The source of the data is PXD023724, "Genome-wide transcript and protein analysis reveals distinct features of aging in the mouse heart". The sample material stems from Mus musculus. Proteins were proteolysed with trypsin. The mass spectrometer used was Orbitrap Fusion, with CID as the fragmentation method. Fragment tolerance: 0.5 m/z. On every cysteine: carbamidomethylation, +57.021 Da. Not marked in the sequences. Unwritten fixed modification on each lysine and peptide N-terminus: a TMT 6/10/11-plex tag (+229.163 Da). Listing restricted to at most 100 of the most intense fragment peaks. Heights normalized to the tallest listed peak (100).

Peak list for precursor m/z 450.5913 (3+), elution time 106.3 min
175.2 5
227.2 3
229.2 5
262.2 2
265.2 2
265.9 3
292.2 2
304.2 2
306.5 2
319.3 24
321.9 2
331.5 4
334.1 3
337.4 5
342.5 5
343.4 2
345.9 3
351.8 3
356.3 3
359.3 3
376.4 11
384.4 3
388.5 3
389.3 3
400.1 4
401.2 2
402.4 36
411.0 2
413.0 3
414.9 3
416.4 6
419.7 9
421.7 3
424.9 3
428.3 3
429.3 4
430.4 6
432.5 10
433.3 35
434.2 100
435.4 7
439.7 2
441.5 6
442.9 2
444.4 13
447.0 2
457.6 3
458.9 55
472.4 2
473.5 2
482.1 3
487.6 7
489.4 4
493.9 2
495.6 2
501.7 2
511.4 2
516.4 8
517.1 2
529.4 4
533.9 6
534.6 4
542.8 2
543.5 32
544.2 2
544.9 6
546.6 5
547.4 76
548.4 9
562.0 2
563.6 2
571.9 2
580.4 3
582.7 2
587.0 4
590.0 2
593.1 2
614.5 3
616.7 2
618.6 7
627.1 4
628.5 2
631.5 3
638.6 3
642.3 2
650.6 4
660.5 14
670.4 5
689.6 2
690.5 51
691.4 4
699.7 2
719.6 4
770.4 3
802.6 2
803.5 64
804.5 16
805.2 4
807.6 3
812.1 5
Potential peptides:
  DVVFLIDGSR, probability 0.99
Modifications: only the fixed ones; Monoisotopic mass: 1348.7554 Da; Intensity explained: 62%; Bonds covered: 8 of 9; Protein match: Collagen alpha-3(VI) chain (Col6a3, E9PWQ3); Residues: 1230-1239; Taxon: Mus musculus; Neutral mass: 1348.752 Da; Stretches of unproven order: D1-V2
Fragment matches: {"175.2": "y(1)+", "262.2": "y(2)+", "319.3": "y(3)+", "402.4": "b(5)++", "434.2": "y(4)+", "435.4": "y(4)+ 13C", "444.4": "b(2)+", "458.9": "b(6)++", "516.4": "b(7)++", "543.5": "b(3)+", "547.4": "y(5)+", "548.4": "y(5)+ 13C", "660.5": "y(6)+", "690.5": "b(4)+", "691.4": "b(4)+ 13C", "803.5": "b(5)+", "804.5": "b(5)+ 13C", "807.6": "y(7)+"}